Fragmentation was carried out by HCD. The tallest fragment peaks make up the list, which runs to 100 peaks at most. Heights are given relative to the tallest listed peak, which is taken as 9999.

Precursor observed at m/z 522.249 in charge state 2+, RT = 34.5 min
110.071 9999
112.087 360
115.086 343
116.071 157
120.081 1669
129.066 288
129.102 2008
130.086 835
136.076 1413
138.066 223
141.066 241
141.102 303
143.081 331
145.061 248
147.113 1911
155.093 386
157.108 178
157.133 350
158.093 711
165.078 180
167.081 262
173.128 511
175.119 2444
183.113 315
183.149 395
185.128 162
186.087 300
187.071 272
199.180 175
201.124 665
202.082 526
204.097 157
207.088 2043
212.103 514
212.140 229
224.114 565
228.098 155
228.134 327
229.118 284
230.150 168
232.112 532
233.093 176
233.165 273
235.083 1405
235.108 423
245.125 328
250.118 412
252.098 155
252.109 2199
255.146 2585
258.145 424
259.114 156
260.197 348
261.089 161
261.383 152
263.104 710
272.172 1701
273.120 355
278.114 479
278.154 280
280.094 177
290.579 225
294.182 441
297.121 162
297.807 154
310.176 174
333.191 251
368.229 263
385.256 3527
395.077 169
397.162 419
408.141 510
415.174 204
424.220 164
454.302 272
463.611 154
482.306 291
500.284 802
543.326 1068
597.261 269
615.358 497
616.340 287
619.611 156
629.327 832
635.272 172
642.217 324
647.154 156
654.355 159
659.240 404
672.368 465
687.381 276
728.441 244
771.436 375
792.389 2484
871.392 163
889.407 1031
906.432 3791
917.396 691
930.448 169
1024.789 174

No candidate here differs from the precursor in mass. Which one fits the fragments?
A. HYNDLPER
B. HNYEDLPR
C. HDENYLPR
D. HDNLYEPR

The answer is B. Matched ions (b and y): 4 for A, 10 for B, 5 for C and 3 for D.

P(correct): 0.99
Peak assignments:
110.071,imm H
906.432,y7
385.256,y3
255.146,y2-NH3
792.389,y6
175.119,y1
252.109,b2
272.172,y2
136.076,imm Y
235.083,b2-NH3
889.407,y7-NH3
629.327,y5
500.284,y4
158.093,y1-NH3
201.124,internal DL-CO
224.114,a2
408.141,internal YED
278.114,internal NY
397.162,b3-H2O
250.118,internal NY-CO
659.240,b5
112.087,imm R-NH3
642.217,b5-NH3
229.118,internal DL
368.229,y3-NH3
415.174,b3
157.108,y1-H2O